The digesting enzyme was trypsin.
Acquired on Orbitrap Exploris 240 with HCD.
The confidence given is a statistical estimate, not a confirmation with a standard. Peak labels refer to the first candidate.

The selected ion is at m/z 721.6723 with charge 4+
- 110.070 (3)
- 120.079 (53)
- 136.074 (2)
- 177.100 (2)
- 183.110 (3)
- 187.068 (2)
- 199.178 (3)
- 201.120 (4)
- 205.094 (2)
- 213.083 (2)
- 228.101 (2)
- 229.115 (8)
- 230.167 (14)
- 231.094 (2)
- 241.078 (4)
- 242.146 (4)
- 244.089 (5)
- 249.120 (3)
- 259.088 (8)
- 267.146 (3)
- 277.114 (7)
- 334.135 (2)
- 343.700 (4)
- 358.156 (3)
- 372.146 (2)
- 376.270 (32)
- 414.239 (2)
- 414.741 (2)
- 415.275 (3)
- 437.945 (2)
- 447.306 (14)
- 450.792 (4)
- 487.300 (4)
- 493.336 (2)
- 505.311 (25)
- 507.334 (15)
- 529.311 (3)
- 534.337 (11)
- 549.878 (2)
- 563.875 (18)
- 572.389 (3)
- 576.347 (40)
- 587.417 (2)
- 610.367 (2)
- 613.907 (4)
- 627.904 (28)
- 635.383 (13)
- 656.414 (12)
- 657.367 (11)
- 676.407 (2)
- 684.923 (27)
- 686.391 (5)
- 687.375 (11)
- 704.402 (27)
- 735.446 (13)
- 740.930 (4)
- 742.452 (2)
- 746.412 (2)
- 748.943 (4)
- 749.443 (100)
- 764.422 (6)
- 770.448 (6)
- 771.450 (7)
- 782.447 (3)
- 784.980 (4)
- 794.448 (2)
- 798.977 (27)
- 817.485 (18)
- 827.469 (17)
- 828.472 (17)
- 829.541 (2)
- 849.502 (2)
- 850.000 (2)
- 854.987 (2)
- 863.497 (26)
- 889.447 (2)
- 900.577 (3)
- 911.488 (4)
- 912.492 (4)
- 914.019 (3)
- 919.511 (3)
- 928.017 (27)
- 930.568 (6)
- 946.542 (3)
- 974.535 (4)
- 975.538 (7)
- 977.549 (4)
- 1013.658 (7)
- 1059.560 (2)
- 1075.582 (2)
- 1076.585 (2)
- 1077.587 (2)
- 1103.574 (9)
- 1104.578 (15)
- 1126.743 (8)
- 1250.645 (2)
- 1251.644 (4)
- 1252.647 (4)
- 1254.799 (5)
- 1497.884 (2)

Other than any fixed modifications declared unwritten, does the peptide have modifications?
Yes, as follows: a TMT 6/10/11-plex tag on the N-terminus, a TMT 6/10/11-plex tag on K1 and a TMT 6/10/11-plex tag on K20.

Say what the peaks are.
376.270 is y1 +K[TMT6plex]; 505.311 is y2 +E; 576.347 is y3 +A; 704.402 is y4 +Q; 817.485 is y5 +L; 930.568 is y6 +I; 587.417 is b1 +[TMT6plex]-K[TMT6plex]; 829.541 is b3 +LE; 415.275 is b3++; 900.577 is b4 +A; 450.792 is b4++; 1013.658 is b5 +L; 507.334 is b5++; 1126.743 is b6 +L; 563.875 is b6++; 1254.799 is b7 +Q; 627.904 is b7++; 656.414 is b8++ +G; 684.923 is b9++ +G; 1497.884 is b10 +E; 749.443 is b10++; 798.977 is b11++ +V; 863.497 is b12++ +E; 928.017 is b13++ +E; 977.549 is b14++ +V; 487.300 is y2-H2O; 686.391 is y4-H2O; 687.375 is y4-NH3; 343.700 is y4-H2O++; 676.407 is b9-NH3++; 740.930 is b10-NH3++; 854.987 is b12-NH3++; 919.511 is b13-NH3++; 187.068 is int. GE; 201.120 is int. EV-CO; 229.115 is int. EV; 231.094 is int. EE-CO; 241.078 is int. EE-H2O; 242.146 is int. LQ; 244.089 is int. GGE; 259.088 is int. EE; 358.156 is int. EVE; 372.146 is int. QGGE; 230.167 is cleaved tag

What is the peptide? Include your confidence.
1. [TMT6plex]-K[TMT6plex]LEALLQGGEVEEVILQAEK[TMT6plex] (99%)
Probable second peptide in the scan: [TMT6plex]-LGEQLGFEFFETSAK[TMT6plex], 3+, precursor 721.05. Ions: 447.306 is y2; 529.311 is b3; 534.337 is y3; 635.383 is y4; 657.367 is b4; 764.422 is y5; 770.448 is b5; 827.469 is b6; 911.488 is y6; 974.535 is b7; 1103.574 is b8; 1250.645 is b9